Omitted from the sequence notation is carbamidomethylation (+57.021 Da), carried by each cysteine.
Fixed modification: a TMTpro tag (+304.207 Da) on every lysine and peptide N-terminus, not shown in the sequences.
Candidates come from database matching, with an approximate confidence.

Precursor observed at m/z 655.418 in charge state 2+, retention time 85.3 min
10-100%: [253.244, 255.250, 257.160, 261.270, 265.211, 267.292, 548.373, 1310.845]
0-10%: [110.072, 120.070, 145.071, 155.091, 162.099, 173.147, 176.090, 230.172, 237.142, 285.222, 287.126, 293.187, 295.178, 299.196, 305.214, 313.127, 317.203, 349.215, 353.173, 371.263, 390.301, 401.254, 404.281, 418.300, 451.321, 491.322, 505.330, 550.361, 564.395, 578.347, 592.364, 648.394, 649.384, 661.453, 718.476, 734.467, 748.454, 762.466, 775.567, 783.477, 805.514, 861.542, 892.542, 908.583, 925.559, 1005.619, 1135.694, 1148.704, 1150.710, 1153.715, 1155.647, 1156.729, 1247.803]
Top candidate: LSSLGPK
Estimated confidence: 60%
Close rivals: LSSGLPK, 30%
Observed mass: 1308.821 Da
Peak labels (top candidate): 548.37 y2, 762.47 b5, 892.54 y6, 418.30 b1, 305.21 tag ion, 451.32 y1, 592.36 b3, 505.33 b2, 390.30 a1, 805.51 y5, 718.48 y4

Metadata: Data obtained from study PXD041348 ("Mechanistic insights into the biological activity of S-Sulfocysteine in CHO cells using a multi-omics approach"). The origin of the sample is Cricetulus griseus. Sample details: run type: fraction series; strain: CHO-K1 GS; material: cells; extract: tryptic peptides, high pH reversed-phase fraction; fraction: fraction 4. Proteolysis: trypsin. MS instrument: timsTOF Pro.